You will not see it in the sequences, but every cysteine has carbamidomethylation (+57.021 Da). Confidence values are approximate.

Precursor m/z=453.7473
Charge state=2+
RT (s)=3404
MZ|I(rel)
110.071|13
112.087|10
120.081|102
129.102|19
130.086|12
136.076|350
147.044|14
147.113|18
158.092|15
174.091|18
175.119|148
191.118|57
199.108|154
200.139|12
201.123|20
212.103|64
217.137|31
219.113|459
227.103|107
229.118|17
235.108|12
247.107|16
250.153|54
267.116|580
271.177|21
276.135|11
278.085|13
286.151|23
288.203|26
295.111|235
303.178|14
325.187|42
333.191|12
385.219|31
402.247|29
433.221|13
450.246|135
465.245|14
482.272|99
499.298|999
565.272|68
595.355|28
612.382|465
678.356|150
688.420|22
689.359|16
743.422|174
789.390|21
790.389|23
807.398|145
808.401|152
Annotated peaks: 175.119 [y1 +R]; 288.203 [y2 +I]; 402.247 [y3 +N]; 499.298 [y4 +P]; 250.153 [y4(2+)]; 612.382 [y5 +I]; 743.422 [y6 +M]; 295.111 [b2 +YM]; 158.092 [y1-17]; 271.177 [y2-17]; 385.219 [y3-17]; 482.272 [y4-17]; 595.355 [y5-17]; 267.116 [a2]; 212.103 [int(PN)]; 325.187 [int(IPN)]; 112.087 [imm. R-17]; 136.076 [imm. Y]
Candidate sequences: {"YMIPNIR": "very strong"}
Chemical formula: C41H67N11O10S
Monoisotopic mass: 905.4793 Da
Mass error: +0.8 ppm
Observed mass: 905.480 Da
Termini: one end was not made by the enzyme

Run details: Digested with trypsin. Spectra from Orbitrap Exploris 480, fragmentation method HCD.